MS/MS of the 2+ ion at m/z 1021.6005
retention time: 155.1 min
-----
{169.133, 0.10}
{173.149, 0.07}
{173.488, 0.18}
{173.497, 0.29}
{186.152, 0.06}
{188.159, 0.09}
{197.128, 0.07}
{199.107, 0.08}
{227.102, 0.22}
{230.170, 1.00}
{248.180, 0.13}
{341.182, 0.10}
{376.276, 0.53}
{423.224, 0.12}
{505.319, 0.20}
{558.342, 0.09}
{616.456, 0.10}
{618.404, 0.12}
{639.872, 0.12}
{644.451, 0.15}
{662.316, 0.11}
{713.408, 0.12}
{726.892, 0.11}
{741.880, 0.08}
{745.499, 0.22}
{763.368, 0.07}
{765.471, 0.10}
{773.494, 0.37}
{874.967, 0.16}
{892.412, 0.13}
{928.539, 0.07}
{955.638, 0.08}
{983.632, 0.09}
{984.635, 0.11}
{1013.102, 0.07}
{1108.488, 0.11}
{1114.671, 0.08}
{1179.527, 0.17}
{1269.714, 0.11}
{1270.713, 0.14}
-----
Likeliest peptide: [TMT6plex]-GK[TMT6plex]EPLMYFIEK[TMT6plex] - secure
Precursor error: -1.3 ppm; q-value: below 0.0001; Neutral mass: 2041.186 Da; Residues the ladder does not order: G1-K2, P4-L5
Fragment assignments: 230.170: cleaved tag, 376.276: y1, 773.494: b3, 745.499: a3, 505.319: y2, 644.451: b2, 1270.713: y8+i, 618.404: y3, 1269.714: y8, 984.635: b5+i, 616.456: a2, 765.471: y4, 983.632: b5, 955.638: a5, 1114.671: b6, 928.539: y5

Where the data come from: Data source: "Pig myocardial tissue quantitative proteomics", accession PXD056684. Origin (species): Sus scrofa domesticus. Protein digestion was performed with trypsin. The fragmentation method was HCD, and the measurements were made on Orbitrap Fusion.